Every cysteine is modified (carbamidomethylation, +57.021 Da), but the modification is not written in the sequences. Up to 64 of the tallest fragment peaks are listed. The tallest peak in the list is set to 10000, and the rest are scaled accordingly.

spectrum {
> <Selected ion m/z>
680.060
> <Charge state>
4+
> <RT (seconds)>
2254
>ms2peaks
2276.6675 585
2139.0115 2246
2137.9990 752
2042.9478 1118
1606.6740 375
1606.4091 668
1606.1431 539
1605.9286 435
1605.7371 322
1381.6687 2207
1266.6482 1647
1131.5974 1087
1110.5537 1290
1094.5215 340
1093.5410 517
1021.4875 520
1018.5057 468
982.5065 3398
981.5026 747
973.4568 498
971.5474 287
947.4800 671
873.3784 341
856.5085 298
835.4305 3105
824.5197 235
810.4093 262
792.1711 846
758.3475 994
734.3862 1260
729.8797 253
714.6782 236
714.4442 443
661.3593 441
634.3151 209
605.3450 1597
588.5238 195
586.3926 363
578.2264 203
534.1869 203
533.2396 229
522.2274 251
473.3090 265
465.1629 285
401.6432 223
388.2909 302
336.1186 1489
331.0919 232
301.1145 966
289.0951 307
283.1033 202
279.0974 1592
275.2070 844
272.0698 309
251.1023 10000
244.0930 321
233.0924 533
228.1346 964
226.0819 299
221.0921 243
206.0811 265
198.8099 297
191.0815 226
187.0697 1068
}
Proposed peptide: DYGENPPTSCSKDGVQFTEGCIKK
Probability correct: 0.99
Next best: -
Formula: C114H177N31O42S2
Calculated mass: 2716.2109 Da
Share of listed intensity explained: 67%
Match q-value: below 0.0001
Identified fragments: y2 at 275.2070 | y3 at 388.2909 | y5 at 605.3450 | y6 at 734.3862 | y7 at 835.4305 | y8 at 982.5065 | y9 at 1110.5537 | y11 at 1266.6482 | y12 at 1381.6687 | y18²⁺ at 1021.4875 | y19 at 2139.0115 | b2 at 279.0974 | b3 at 336.1186 | b4 at 465.1629 | y9-NH3 at 1093.5410 | a2 at 251.1023 | internal-GE at 187.0697 | internal-YG at 221.0921 | internal-EN-H2O at 226.0819 | internal-VQ at 228.1346 | internal-EN at 244.0930 | internal-GEN-H2O at 283.1033 | internal-GEN at 301.1145

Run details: The sample derives from Schistosoma mansoni. The sample: material: esophageal fragment; time: adult, 45 days after mouse infection. Digestion was done with trypsin.